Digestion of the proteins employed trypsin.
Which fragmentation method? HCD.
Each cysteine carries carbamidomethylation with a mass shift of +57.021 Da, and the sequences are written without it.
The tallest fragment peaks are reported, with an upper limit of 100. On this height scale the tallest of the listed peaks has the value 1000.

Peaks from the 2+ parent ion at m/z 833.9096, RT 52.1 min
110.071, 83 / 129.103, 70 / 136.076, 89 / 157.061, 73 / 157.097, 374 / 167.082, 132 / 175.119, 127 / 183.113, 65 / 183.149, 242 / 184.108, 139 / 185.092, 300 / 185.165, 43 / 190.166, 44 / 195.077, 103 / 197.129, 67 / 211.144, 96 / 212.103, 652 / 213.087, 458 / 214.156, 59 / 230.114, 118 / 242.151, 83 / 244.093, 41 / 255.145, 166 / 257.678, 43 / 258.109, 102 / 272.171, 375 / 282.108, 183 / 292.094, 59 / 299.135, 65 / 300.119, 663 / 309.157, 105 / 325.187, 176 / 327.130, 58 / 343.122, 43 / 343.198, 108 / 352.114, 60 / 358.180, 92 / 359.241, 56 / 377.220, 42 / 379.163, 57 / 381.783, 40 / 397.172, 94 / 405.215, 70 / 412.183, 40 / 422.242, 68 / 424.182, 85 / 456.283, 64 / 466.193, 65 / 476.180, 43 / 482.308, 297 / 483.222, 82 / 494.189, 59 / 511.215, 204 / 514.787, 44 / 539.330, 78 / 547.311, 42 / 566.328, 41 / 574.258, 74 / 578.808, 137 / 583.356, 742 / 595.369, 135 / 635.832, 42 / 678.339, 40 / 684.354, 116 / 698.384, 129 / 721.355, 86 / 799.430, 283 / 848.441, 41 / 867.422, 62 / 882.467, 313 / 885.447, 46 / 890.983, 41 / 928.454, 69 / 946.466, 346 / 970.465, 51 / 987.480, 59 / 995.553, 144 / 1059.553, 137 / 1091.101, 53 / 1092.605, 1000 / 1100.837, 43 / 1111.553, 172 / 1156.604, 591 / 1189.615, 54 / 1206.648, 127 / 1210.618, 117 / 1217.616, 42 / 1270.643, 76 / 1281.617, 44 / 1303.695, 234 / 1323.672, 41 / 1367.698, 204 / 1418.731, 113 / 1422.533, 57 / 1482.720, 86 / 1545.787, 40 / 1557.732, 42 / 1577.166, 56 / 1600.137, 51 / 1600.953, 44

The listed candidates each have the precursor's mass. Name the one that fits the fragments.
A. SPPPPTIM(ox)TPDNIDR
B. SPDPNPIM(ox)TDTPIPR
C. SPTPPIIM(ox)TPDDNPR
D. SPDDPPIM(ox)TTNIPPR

Answer: B (SPDPNPIM(ox)TDTPIPR). Matched fragment ions of the b and y series: 3 for A, 20 for B, 5 for C and 8 for D.

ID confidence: 0.99
Annotation:
m/z 157.10: a2+
m/z 167.08: b2-H2O+
m/z 175.12: y1+
m/z 183.15: internal-PI-CO
m/z 184.11: internal-PN-CO
m/z 185.09: b2+
m/z 211.14: internal-PI
m/z 212.10: internal-PN
m/z 213.09: internal-PD
m/z 255.15: y2-NH3+
m/z 272.17: y2+
m/z 282.11: b3-H2O+
m/z 300.12: b3+
m/z 309.16: internal-PNP
m/z 325.19: internal-NPI
m/z 327.13: internal-DPN
m/z 358.18: internal-PIM(ox)
m/z 379.16: b4-H2O+
m/z 397.17: b4+
m/z 422.24: internal-PNPI
m/z 424.18: internal-PDPN
m/z 482.31: y4+
m/z 483.22: a5+
m/z 494.19: b5-NH3+
m/z 511.22: b5+
m/z 566.33: y5-NH3+
m/z 574.26: internal-PIM(ox)TD
m/z 578.81: y10++
m/z 583.36: y5+
m/z 635.83: y11++
m/z 684.35: y12++
m/z 698.38: y6+
m/z 721.36: b7+
m/z 799.43: y7+
m/z 882.47: y8-CH4SO+
m/z 928.45: y8-H2O+
m/z 946.47: y8+
m/z 995.55: y9-CH4SO+
m/z 1059.55: y9+
m/z 1092.61: y10-CH4SO+
m/z 1156.60: y10+
m/z 1206.65: y11-CH4SO+
m/z 1270.64: y11+
m/z 1303.70: y12-CH4SO+
m/z 1367.70: y12+
m/z 1418.73: y13-CH4SO+
m/z 1482.72: y13+